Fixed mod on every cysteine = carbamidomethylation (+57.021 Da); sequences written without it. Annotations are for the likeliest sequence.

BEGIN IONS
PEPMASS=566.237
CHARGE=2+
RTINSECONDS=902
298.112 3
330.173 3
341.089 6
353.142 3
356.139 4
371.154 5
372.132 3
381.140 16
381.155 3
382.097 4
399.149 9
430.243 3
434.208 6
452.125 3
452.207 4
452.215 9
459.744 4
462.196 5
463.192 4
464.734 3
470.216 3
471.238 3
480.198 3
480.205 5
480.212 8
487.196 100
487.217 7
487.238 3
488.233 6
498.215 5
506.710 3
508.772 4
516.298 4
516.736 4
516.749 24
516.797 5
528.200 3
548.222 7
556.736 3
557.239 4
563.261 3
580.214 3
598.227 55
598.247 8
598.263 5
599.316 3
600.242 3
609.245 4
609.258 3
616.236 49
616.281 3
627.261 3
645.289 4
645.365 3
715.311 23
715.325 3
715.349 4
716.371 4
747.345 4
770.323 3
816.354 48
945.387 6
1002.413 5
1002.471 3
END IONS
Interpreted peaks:
- 487.196: y3
- 598.227: y4-H2O
- 616.236: y4
- 816.354: y6
- 715.311: y5
- 399.149: b4-H2O
- 945.387: y7
- 341.089: internal PY[Phospho]
- 498.215: b5-H2O
- 1002.413: y8
- 557.239: prec-H2O++
- 627.261: b6-H2O
- 372.132: y2-H2O
Sequences that fit:
#1 EGETVEPY[Phospho]K: secure
Mods: phosphorylation on Y8 | Calculated mass: 1130.4533 Da | Source protein: ATP-dependent RNA helicase A (DHX9, Q08211) | Protein's organism: Homo sapiens | Measured neutral mass: 1130.459 Da

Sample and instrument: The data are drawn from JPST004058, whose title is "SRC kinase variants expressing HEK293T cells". Biological source: Homo sapiens. The sample was digested using trypsin.